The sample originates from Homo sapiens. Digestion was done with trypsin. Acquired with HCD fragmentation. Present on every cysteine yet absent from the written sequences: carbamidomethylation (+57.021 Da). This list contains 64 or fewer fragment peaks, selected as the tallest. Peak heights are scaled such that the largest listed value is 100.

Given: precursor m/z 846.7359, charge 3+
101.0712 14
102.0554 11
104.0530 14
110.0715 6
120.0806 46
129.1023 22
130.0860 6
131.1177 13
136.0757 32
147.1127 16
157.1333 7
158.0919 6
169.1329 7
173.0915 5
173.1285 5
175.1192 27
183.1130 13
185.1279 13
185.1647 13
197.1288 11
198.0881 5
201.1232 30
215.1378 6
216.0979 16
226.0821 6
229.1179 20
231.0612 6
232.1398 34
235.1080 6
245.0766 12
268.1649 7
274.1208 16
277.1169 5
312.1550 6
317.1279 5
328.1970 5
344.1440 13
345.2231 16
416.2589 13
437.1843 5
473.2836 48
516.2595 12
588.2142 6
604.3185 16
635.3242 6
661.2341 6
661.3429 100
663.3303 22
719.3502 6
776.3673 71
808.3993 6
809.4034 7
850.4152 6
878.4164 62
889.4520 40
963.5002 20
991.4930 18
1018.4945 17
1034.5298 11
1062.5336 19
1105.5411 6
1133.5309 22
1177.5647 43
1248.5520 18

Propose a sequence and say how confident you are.
VREMFSQLADLDDELDGMGAIGR, 0.99

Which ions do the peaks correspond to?
101.0712 [immonium Q], 102.0554 [immonium E], 104.0530 [immonium M], 120.0806 [b2-NH3++], 157.1333 [int. LA-CO], 158.0919 [y1-NH3], 175.1192 [y1], 185.1279 [int. LA], 198.0881 [int. SQ-H2O], 201.1232 [int. DL-CO], 216.0979 [int. SQ], 229.1179 [int. DL], 231.0612 [int. DD], 232.1398 [y2], 235.1080 [int. FS], 245.0766 [int. DE], 317.1279 [int. GMGA], 328.1970 [y3-NH3], 344.1440 [int. DLD], 345.2231 [y3], 416.2589 [y4], 473.2836 [y5], 516.2595 [b4], 604.3185 [y6], 661.3429 [y7], 663.3303 [b5], 776.3673 [y8], 878.4164 [b7], 889.4520 [y9], 963.5002 [a8], 991.4930 [b8], 1018.4945 [y10], 1062.5336 [b9], 1133.5309 [y11], 1177.5647 [b10], 1248.5520 [y12]